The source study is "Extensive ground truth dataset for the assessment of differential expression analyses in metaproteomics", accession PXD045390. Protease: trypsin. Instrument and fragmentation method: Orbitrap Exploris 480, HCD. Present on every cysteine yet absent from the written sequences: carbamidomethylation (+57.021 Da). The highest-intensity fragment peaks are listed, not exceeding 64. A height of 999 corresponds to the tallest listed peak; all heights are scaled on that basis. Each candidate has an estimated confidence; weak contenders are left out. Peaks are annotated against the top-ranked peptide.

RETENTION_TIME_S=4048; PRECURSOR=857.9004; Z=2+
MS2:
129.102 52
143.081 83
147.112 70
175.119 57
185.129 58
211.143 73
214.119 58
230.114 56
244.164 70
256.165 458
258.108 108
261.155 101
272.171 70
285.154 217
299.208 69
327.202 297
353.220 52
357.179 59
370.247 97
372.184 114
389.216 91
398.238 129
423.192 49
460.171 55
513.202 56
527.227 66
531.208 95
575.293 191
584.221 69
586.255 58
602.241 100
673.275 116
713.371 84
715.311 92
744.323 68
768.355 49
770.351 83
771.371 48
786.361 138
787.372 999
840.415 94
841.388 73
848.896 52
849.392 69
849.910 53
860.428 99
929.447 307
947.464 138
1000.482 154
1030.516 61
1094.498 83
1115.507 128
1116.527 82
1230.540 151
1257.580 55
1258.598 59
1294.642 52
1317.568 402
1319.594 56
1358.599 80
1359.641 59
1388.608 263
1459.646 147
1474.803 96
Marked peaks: 129.102 [y1-H2O] | 143.081 [b2] | 147.112 [y1] | 185.129 [int(AI)] | 214.119 [int(AAA)] | 230.114 [int(AAS)] | 256.165 [b3] | 258.108 [int(DAA)] | 261.155 [y2] | 299.208 [a4] | 327.202 [b4] | 370.247 [a5] | 372.184 [y3-NH3] | 389.216 [y3] | 398.238 [b5] | 527.227 [int(PDWQ)] | 575.293 [y4] | 768.355 [b9-H2O] | 770.351 [y6-NH3] | 786.361 [b9] | 787.372 [y6] | 841.388 [y7-NH3] | 848.896 [precursor-H2O^2] | 849.392 [precursor-NH3^2] | 929.447 [y8] | 1000.482 [y9] | 1115.507 [y10] | 1230.540 [y11] | 1317.568 [y12] | 1388.608 [y13] | 1459.646 [y14]
Shortlist:
* AAIAASDDAAAPDWQNK (0.99)
Chemical formula: C73H111N21O27
Bond coverage: 13 of 16
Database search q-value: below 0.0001
Neutral mass: 1713.786 Da
Order not shown by the fragments: P12-D13